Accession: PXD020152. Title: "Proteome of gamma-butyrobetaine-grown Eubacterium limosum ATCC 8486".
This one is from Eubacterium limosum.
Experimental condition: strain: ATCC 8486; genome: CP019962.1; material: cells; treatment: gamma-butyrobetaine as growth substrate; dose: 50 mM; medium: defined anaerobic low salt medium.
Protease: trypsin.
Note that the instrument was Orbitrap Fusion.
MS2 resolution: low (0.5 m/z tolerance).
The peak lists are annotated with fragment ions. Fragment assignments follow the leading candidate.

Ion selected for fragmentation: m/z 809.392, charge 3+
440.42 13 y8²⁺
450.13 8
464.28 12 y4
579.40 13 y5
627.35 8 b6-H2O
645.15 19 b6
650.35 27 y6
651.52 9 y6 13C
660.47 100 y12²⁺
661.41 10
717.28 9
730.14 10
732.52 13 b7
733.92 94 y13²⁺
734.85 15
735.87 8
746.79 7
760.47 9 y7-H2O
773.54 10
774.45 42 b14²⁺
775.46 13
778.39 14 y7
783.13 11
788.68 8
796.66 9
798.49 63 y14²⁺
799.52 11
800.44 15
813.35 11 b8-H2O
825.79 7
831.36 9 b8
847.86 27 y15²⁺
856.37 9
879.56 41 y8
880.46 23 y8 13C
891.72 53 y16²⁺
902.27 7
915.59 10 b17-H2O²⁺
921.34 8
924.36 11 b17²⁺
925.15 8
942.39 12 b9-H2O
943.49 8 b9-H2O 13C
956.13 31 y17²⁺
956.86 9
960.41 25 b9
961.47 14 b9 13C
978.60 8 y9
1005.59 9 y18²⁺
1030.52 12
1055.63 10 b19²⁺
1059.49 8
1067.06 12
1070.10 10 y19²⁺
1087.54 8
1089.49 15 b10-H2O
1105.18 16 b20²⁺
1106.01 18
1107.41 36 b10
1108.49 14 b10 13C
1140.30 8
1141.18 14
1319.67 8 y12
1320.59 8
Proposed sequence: SSIEVESVEFPEDVTQADFVAK
Estimated confidence: firm, 99%
Monoisotopic mass: 2425.1537 Da
Backbone bonds with an ion: 16 of 21
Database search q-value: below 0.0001
Source protein: Bifunctional protein FolD (folD, A0AAC9QSF5)
Residues: 60-81
Organism: Eubacterium limosum
Neutral mass: 2425.154 Da
Residues the ladder does not order: S1-I3, P11-D13, A21-K22